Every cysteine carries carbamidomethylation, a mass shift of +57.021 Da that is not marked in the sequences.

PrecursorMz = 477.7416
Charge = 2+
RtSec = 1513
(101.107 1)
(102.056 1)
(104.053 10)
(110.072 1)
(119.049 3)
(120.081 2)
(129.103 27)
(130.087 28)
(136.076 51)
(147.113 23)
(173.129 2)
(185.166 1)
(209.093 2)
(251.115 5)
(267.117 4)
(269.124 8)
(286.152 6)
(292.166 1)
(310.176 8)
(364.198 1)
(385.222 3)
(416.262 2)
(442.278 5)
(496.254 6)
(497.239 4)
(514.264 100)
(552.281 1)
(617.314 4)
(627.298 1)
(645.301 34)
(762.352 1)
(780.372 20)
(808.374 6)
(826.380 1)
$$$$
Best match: ERLDMYK (0.99)
Modified residues: none; Calculated monoisotopic mass: 953.4641 Da; Precursor mass error: +4.8 ppm; Share of listed intensity explained: 90%; Bonds covered: 4 of 6; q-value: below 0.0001; Protein: 4-phosphoerythronate dehydrogenase (pdxB, A0A0B7GX89); Location: 60-66; Precursor neutral mass: 953.469 Da
Annotated peaks:
y1	147.11
y2	310.18
b2	286.15
b4	514.26
b5	645.30
b6	808.37
y1-H2O	129.10
y1-NH3	130.09
y2-H2O	292.17
b2-NH3	269.12
b4-H2O	496.25
b4-NH3	497.24
b5-H2O	627.30
a1	102.06
a6	780.37
RLD internal	385.22
Imm-K	101.11
Imm-M	104.05
Imm-Y	136.08

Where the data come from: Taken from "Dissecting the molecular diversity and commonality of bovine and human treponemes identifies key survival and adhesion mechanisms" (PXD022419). Experimental condition: material: cell pellet. Proteolysis was carried out with trypsin. Spectra from Q Exactive.